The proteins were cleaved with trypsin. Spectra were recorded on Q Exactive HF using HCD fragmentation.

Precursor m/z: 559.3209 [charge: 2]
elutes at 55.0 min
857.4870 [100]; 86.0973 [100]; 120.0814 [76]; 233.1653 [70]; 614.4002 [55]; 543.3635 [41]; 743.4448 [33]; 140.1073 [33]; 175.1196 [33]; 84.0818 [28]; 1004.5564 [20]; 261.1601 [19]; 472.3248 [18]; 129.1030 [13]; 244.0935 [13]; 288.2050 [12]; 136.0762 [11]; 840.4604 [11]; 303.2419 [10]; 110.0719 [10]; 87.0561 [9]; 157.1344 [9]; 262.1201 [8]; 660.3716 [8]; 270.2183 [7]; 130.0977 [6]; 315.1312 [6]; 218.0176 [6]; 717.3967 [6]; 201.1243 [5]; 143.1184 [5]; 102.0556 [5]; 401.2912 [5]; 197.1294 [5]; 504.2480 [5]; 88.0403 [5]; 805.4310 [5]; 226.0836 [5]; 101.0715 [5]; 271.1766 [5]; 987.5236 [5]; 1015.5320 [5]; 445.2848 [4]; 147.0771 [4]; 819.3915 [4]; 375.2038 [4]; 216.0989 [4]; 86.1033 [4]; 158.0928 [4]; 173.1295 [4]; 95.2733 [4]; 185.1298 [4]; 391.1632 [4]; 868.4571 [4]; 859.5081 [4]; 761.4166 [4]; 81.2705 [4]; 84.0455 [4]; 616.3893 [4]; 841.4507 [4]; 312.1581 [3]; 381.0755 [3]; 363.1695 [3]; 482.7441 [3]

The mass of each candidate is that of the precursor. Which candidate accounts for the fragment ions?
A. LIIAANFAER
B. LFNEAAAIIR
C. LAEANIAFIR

The answer is B.

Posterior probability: 99%
Explained peaks: [(84.0455, "Imm-E-H2O"), (86.0973, "Imm-L/I"), (87.0561, "Imm-N"), (102.0556, "Imm-E"), (120.0814, "Imm-F"), (157.1344, "internal AI-CO"), (158.0928, "y1-NH3+"), (175.1196, "y1+"), (185.1298, "internal AI"), (216.0989, "internal NE-CO"), (226.0836, "internal NE-H2O"), (233.1653, "a2+"), (244.0935, "internal NE"), (261.1601, "b2+"), (262.1201, "internal FN"), (271.1766, "y2-NH3+"), (288.2050, "y2+"), (315.1312, "internal NEA"), (375.2038, "b3+"), (391.1632, "internal FNE"), (401.2912, "y3+"), (472.3248, "y4+"), (504.2480, "b4+"), (543.3635, "y5+"), (614.4002, "y6+"), (743.4448, "y7+"), (840.4604, "y8-NH3+"), (857.4870, "y8+"), (987.5236, "y9-NH3+"), (1004.5564, "y9+")]